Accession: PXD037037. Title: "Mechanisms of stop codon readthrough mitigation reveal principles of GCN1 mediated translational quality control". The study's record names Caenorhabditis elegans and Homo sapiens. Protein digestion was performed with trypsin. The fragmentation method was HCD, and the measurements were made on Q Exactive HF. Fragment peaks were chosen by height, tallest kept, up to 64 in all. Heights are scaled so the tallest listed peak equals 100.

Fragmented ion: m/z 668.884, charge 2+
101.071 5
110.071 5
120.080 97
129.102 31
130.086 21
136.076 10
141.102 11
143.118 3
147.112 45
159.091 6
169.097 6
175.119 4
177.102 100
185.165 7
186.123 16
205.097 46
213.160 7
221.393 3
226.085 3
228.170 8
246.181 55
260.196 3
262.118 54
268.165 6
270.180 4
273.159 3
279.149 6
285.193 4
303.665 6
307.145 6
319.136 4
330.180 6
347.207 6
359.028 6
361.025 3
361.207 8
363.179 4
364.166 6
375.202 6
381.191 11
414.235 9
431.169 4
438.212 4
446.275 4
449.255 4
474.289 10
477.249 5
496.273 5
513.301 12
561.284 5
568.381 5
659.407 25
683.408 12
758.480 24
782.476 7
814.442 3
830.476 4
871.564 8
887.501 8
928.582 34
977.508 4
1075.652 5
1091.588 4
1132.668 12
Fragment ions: 147.11 y1 +K, 246.18 y2 +V, 361.21 y3 +D, 474.29 y4 +L, 659.41 y5 +K(+57.02), 758.48 y6 +V, 871.56 y7 +L, 928.58 y8 +G, 1075.65 y9 +F, 1132.67 y10 +G, 205.10 b2 +GF, 262.12 b3 +G, 1091.59 b10, 129.10 y1-H2O, 130.09 y1-NH3, 228.17 y2-H2O, 561.28 b6-H2O, 177.10 a2, 185.17 int. LV-CO, 213.16 int. LV, 270.18 int. GLV, 285.19 int. VK(+57.02), 375.20 int. GFGL, 414.24 int. K(+57.02)LD, 513.30 int. VK(+57.02)LD, 120.08 immonium F
Proposed peptides:
1. GFGFGLVK(+57.02)LDVK - strong, 90%
PTMs: carbamidomethylation on K8 | Molecular formula: C64H101N15O16 | Calculated mass: 1335.7551 Da | Backbone bonds with an ion: 10 of 11 | Protein: Non-selective voltage-gated ion channel VDAC2 (VDAC2, P45880) | Location: 32-43 | Taxon: Homo sapiens | Neutral mass: 1335.753 Da